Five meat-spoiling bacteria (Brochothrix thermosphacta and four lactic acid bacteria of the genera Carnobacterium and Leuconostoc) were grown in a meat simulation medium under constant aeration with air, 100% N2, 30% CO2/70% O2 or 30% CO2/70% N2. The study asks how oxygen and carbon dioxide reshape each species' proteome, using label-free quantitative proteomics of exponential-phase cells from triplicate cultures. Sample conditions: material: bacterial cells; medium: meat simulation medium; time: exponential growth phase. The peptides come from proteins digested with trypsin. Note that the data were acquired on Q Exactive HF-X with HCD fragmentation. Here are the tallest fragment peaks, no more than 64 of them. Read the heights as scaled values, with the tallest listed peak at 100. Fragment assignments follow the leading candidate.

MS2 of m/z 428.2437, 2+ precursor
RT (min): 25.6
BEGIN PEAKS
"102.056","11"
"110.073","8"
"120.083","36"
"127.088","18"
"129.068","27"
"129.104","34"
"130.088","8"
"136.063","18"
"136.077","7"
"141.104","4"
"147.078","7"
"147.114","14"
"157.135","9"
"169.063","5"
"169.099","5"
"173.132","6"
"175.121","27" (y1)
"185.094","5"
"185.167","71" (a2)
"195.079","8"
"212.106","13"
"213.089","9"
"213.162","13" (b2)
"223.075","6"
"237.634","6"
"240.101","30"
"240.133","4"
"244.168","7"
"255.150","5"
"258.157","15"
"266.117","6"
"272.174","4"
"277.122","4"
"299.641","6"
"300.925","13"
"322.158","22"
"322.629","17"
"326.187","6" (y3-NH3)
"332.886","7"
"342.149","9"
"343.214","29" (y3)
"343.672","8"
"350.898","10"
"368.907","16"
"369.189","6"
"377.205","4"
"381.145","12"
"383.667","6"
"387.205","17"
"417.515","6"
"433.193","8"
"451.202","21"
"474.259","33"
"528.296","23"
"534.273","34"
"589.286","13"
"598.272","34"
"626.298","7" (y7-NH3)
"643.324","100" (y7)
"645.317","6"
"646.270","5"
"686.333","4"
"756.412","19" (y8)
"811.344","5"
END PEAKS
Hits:
#1 VIAGDGPAR [95%]
PTMs: none
Molecular formula: C36H62N12O12
Calculated monoisotopic mass: 854.4610 Da
Cleavages seen: 4 of 8
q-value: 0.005
Specificity: one end was not made by the enzyme
Residues the ladder does not order: A3-G6, P7-A8